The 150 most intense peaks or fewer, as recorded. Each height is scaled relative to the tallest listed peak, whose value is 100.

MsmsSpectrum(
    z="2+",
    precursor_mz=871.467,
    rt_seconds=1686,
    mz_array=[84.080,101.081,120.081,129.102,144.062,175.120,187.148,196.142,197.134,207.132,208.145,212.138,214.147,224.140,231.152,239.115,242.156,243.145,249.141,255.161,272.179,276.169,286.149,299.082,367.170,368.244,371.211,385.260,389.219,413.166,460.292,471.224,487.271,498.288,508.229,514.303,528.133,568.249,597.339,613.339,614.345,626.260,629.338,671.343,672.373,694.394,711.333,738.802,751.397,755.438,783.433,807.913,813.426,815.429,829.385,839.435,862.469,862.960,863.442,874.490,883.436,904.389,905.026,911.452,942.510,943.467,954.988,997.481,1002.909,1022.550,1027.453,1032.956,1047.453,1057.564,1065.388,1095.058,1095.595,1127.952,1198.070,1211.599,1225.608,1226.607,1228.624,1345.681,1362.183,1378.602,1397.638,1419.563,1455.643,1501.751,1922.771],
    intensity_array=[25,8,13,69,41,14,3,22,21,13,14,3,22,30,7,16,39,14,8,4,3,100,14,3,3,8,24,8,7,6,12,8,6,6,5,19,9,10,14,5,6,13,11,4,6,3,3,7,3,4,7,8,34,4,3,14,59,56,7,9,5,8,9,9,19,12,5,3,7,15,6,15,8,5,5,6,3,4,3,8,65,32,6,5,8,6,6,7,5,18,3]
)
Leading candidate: QIFKPWEIADELPR, probability 99%
Formula: C82H124N20O22 | Calculated mass: 1740.9199 Da | Matched intensity: 44% | Bonds covered: 11 of 13 | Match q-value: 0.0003 | Measured neutral mass: 1740.919 Da
Fragment ions: y1 at 175.120; y2 at 272.179; y3 at 385.260; y4 at 514.303; y5 at 629.338; y7 at 813.426; y8 at 942.510; y10 at 1225.608; y10++ at 613.339; b2 at 242.156; b3 at 389.219; b5 at 614.345; b10 at 1228.624; y3-NH3 at 368.244; b2-H2O at 224.140; b3-H2O at 371.211; b5-NH3 at 597.339; b6-NH3 at 783.433; b7-H2O at 911.452; b9-H2O at 1095.595; b10-NH3 at 1211.599; a2 at 214.147; parent-H2O++ at 862.469; parent-NH3++ at 862.960; imm(K-NH3) at 84.080; imm(F) at 120.081; y10 iso1 at 1226.607

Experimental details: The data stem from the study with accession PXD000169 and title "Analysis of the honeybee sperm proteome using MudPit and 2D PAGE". Sample species: Apis mellifera. Conditions of this sample: material: sperm; time: adult male, 2-3 weeks after emergence; method: MudPIT, strong cation exchange then C18, Agilent QTOF. The proteins were cleaved with trypsin.